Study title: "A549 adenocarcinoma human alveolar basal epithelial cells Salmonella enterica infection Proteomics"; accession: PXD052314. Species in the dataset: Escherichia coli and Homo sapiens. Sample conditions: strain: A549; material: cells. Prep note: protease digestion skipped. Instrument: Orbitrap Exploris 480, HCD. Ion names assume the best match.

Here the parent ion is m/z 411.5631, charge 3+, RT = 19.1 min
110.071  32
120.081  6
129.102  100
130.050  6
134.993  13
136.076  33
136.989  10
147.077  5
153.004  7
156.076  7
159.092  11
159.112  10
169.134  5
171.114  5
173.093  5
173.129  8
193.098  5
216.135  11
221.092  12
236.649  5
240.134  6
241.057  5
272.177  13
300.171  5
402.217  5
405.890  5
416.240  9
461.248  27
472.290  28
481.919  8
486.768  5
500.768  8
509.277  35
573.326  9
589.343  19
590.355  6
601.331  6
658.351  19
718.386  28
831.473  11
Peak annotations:
mz,ion
509.28,y8²⁺
718.39,y6
461.25,y4
589.34,y5
216.14,b2
159.09,imm(W)
831.47,y7
416.24,y7²⁺
573.33,y9²⁺
500.77,y8-NH3²⁺
130.05,y1-NH3
405.89,p-NH3³⁺
147.08,y1
402.22,b3
193.10,b3-NH3²⁺
Best match: SKWLEKARSQ
Est. probability: 0.99
Next best: -
Modified residues: none
Calculated monoisotopic mass: 1231.6673 Da
Matched intensity: 35%
Cleavages seen: 7 of 9
Taxon: Homo sapiens
Measured neutral mass: 1231.667 Da
Order not fixed by the main ion series: A7-S9